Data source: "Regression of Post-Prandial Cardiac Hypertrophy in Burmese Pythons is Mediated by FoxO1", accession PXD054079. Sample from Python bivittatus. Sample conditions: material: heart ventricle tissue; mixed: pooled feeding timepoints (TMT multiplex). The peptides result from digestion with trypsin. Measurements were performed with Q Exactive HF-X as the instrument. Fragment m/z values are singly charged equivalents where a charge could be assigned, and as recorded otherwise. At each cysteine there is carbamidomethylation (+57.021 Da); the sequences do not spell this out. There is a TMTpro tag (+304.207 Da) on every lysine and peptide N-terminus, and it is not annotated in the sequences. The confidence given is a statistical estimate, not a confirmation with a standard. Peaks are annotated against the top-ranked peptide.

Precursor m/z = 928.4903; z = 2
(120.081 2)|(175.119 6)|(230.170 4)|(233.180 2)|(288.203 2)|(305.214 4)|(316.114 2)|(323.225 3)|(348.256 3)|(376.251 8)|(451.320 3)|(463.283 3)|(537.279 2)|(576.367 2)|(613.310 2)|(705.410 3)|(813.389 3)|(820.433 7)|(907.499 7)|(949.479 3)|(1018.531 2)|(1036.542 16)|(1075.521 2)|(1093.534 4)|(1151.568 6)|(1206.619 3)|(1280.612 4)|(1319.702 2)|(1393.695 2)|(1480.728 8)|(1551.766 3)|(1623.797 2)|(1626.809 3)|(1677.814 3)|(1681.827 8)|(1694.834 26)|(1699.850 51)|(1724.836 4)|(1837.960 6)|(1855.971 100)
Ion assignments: 120.081 -> immonium F, 175.119 -> y1, 305.214 -> cleaved tag, 348.256 -> a1, 376.251 -> b1, 463.283 -> b2, 537.279 -> y4, 576.367 -> b3, 705.410 -> b4, 820.433 -> b5, 907.499 -> y8, 949.479 -> b6, 1018.531 -> y9-H2O, 1036.542 -> y9, 1075.521 -> b8-H2O, 1093.534 -> b8, 1151.568 -> y10, 1206.619 -> b9, 1280.612 -> y11, 1319.702 -> b10, 1393.695 -> y12, 1480.728 -> y13, 1855.971 -> precursor
Match: ASLEDESGLLFQSR, probability 0.99
Chemical formula: C74[13C]7H131N19[15N]2O28; Theoretical neutral mass: 1854.9648 Da; Backbone bonds with an ion: 10 of 13; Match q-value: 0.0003; Protein match: Acyl-coenzyme A thioesterase 1-like (LOC103063836, A0A9F2WIP3); Organism: Python bivittatus; Precursor neutral mass: 1854.966 Da